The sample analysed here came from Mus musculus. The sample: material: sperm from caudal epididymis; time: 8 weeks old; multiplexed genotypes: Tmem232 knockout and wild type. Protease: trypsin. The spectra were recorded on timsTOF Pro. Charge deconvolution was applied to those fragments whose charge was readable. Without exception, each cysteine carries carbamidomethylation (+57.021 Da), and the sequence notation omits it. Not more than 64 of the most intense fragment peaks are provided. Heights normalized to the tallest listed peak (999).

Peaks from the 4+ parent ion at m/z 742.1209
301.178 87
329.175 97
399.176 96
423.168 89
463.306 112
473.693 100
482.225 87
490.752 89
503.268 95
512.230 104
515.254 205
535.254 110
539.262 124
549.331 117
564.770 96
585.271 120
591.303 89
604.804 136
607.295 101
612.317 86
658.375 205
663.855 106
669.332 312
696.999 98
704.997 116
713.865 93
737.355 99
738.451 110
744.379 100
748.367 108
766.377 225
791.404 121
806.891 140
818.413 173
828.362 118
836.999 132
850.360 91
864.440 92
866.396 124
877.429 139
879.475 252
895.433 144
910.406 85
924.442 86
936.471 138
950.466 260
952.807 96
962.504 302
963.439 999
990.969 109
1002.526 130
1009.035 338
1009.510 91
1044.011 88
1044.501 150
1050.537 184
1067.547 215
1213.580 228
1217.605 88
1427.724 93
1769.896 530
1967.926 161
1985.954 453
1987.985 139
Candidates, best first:
1. LTYHPGPLTSEGTWVIHLPMSSDDIAK - fairly confident
Elemental formula: C134H205N33O41S
Calculated monoisotopic mass: 2964.4691 Da
Precursor mass error: -4.9 ppm
Precursor neutral mass: 2964.454 Da
Residues whose order the peaks leave open: L1-H4, G12-I16, H17-L18, S21-K27
Fragment assignments:
- 963.439: y9
- 1769.896: y16
- 1985.954: y18
- 669.332: b6
- 962.504: b9-18
- 879.475: b8
- 1213.580: y11
- 766.377: b7
- 1067.547: b10
- 515.254: b4
- 1050.537: b19(2+)
- 1967.926: y18-18
- 936.471: b17-18(2+)
- 866.396: y8
- 748.367: b7-18
- 607.295: y11(2+)
- 744.379: b20(3+)
- 1044.011: y19(2+)
- 1217.605: y23-17(2+)
- 482.225: y9(2+)
- 612.317: b5